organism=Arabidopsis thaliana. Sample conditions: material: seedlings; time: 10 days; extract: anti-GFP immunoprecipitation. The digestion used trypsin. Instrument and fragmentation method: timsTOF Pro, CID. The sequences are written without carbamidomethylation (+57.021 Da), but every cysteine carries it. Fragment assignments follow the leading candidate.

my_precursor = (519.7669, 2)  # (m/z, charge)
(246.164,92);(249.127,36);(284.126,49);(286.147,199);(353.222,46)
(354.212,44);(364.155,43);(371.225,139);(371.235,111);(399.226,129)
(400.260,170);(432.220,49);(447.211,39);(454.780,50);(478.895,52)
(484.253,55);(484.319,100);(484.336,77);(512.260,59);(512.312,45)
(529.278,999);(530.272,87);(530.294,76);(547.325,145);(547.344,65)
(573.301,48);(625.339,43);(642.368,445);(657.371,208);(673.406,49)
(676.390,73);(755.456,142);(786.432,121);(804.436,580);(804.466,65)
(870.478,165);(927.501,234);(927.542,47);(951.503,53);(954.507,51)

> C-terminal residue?
K = lysine.

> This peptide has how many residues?
The peptide has 9 residues.

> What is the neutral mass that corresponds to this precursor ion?
The calculation (m/z − 1.00728) × 2 returns 1037.519 Da.

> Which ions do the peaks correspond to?
* 400.260 = y4+
* 547.325 = y5+ +F
* 804.436 = y7+ +EQ
* 951.503 = y8+ +F
* 364.155 = b3+ +SFE
* 786.432 = y7-H2O+

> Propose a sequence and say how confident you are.
SFEQFGPVK [secure, 99%]

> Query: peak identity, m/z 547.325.
The peak at m/z 547.325 is y5+: the last 5 residues (FGPVK), charge 1+.

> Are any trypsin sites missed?
None.

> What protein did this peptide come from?
Serine/arginine-rich SC35-like splicing factor SCL33 (SCL33, Q9SEU4), residues 55 to 63 (shared; other genes: 2).

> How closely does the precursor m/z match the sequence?
The deviation from the calculated m/z of 519.7664 is +1.0 ppm.